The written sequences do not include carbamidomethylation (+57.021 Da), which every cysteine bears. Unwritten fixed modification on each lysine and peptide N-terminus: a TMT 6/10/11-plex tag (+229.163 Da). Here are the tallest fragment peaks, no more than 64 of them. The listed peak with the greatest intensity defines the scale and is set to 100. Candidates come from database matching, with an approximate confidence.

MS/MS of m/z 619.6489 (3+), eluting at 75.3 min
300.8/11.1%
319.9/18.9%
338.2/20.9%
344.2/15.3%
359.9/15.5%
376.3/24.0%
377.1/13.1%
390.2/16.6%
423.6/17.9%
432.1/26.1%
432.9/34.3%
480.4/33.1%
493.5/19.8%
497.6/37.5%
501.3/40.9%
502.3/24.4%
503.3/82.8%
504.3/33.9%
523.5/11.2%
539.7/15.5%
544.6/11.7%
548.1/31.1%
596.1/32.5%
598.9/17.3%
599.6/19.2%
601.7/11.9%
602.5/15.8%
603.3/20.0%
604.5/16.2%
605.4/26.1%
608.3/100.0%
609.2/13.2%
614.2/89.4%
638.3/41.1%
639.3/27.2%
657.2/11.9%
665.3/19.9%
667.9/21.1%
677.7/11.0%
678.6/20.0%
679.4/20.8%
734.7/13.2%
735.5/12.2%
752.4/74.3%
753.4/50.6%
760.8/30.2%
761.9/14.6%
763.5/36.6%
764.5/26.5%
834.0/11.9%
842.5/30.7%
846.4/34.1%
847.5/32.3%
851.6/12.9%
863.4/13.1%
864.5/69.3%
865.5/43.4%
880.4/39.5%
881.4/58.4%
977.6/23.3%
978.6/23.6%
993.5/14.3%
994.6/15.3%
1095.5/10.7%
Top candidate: CIPYTLQNHYYR - high
Modified residues: only the fixed ones
Precursor mass error: +0.3 ppm
Intensity explained: 40%
From protein: Poly(A)-specific ribonuclease PARN (PARN, O95453)
Position in protein: 543-554
Taxon: Homo sapiens
Precursor neutral mass: 1855.925 Da
Cleavage: one end was not made by the enzyme
Order not fixed by the main ion series: P3-Y4, Y11-R12
Fragment ions: 319.9 is y_4(2+), 338.2 is y_2, 390.2 is b_1, 480.4 is b_6-18(2+), 497.6 is y_7(2+), 501.3 is y_3, 503.3 is b_2, 504.3 is b_2 M+1, 548.1 is y_8(2+), 638.3 is y_4, 734.7 is y_11(2+), 752.4 is y_5, 760.8 is b_10(2+), 763.5 is b_4, 863.4 is y_6-17, 864.5 is b_5, 865.5 is b_5 M+1, 880.4 is y_6, 977.6 is b_6, 993.5 is y_7

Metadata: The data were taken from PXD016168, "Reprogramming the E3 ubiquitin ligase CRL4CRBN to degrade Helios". Sample organism: Homo sapiens. Enzyme used for proteolysis: trypsin. For these measurements the instrument was Orbitrap Fusion Lumos and fragmentation was done by CID. Fragments were measured at unit resolution, so match them within 0.5 m/z.